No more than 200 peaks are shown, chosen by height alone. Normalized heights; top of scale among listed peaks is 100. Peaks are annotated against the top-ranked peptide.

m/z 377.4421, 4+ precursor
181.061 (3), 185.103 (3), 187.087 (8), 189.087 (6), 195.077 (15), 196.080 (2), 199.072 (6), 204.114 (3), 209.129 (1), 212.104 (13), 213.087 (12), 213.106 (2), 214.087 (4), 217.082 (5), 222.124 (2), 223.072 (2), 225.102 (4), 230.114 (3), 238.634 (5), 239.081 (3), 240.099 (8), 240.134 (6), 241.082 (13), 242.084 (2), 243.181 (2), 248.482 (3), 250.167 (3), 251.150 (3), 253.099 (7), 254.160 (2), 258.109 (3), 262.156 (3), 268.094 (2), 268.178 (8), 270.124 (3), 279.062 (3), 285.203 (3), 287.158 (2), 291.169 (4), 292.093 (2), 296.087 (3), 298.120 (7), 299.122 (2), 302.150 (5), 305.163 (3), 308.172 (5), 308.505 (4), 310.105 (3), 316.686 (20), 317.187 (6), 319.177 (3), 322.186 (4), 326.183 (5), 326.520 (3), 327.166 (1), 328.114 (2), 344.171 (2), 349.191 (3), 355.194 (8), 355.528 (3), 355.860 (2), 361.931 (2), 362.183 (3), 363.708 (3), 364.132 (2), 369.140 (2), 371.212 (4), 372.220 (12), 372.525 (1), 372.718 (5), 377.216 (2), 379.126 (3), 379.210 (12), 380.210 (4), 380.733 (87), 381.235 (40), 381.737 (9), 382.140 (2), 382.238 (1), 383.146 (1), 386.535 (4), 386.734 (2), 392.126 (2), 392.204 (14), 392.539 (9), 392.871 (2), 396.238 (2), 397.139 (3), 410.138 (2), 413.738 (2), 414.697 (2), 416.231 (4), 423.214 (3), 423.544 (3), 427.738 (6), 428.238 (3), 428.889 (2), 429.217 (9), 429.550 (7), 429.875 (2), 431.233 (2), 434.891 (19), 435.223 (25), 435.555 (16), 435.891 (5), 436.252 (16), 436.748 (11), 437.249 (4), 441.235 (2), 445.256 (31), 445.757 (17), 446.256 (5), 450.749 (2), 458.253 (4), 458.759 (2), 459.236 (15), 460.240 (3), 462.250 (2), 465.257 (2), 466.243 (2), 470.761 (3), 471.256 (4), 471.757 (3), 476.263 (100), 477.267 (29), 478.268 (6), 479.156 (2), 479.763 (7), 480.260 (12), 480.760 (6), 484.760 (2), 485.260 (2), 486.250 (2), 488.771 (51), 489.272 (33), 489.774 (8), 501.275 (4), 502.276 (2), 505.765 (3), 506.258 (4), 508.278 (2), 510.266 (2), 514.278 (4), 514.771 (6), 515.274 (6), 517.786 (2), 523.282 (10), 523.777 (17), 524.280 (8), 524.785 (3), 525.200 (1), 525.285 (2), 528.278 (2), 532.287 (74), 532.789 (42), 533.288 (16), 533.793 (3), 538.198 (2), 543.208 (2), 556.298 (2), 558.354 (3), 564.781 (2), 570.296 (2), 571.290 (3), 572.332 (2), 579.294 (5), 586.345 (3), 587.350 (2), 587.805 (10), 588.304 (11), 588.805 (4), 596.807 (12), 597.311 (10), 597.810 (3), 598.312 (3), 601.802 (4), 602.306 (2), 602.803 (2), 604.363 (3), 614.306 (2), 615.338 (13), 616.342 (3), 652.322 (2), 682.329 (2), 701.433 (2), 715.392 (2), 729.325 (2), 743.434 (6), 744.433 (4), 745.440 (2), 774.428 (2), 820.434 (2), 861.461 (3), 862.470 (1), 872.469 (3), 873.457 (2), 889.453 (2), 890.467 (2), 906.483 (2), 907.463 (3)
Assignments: y2 +FR at 322.186, y3 +G at 379.210, y4 +P at 476.263, y4++ at 238.634, y5++ +R at 316.686, y6++ +K at 380.733, y6+++ at 254.160, y7++ +E at 445.256, y8++ +S at 488.771, y8+++ at 326.183, y9++ +S at 532.287, y9+++ at 355.194, y10++ +E at 596.807, b9++ at 564.781, y2-NH3 at 305.163, y3-NH3 at 362.183, y4-H2O at 458.253, y4-NH3 at 459.236, y5-NH3 at 615.338, y5-NH3++ at 308.172, y6-NH3 at 743.434, y6-NH3++ at 372.220, y7-NH3 at 872.469, y7-H2O++ at 436.252, y8-H2O++ at 479.763, y8-NH3++ at 480.260, y9-H2O++ at 523.282, y9-NH3++ at 523.777, y10-H2O++ at 587.805, y11-NH3++ at 652.322, b2-NH3 at 298.120, int ES-CO at 189.087, int ES-H2O at 199.072, int ES at 217.082, int QE-CO at 230.114, int QE-H2O at 240.099, int QE at 258.109, int KR at 285.203, int PGF at 302.150, b2-NH3 isotope at 299.122, y5++ isotope at 317.187, y8+++ isotope at 326.520, y9+++ isotope at 355.528, y9+++ 2nd isotope at 355.860, y6-NH3++ isotope at 372.718, y3 isotope at 380.210, y6++ isotope at 381.235, y6++ 2nd isotope at 381.737, y6++ 3rd isotope at 382.238, y7++ isotope at 445.757, y7++ 2nd isotope at 446.256, y4-NH3 isotope at 460.240, y4 isotope at 477.267, y4 2nd isotope at 478.268, y8-NH3++ isotope at 480.760, y8++ isotope at 489.272, y8++ 2nd isotope at 489.774, y9-NH3++ isotope at 524.280, y9-NH3++ 2nd isotope at 524.785, y9-NH3++ 3rd isotope at 525.285, y9++ isotope at 532.789, y9++ 2nd isotope at 533.288, y9++ 3rd isotope at 533.793, y10-H2O++ isotope at 588.304, y10-H2O++ 2nd isotope at 588.805, y10++ isotope at 597.311, y10++ 2nd isotope at 597.810, y10++ 3rd isotope at 598.312, y5-NH3 isotope at 616.342, y6-NH3 isotope at 744.433, y6-NH3 2nd isotope at 745.440
Candidate: WQESSEKRPGFR
Chance of being right: 0.99
Next best: none
Calculated monoisotopic mass: 1505.7375 Da
Explained intensity: 65%
Bonds covered: 9 of 11
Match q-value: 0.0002
Source protein: Inactive rhomboid protein 2 (RHBDF2, Q6PJF5)
Species: Homo sapiens
Measured neutral mass: 1505.739 Da

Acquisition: The sample is from Homo sapiens. The sample: material: cells (anti-HA immunoprecipitate); genotype: HA-iRhom2 wild type; treatment: GFP control; medium: DMEM high glucose with 10% FBS; extract: anti-HA pull-down, on-bead tryptic digest. Digested with trypsin. Instrument used: Q Exactive. Fragmentation used: HCD.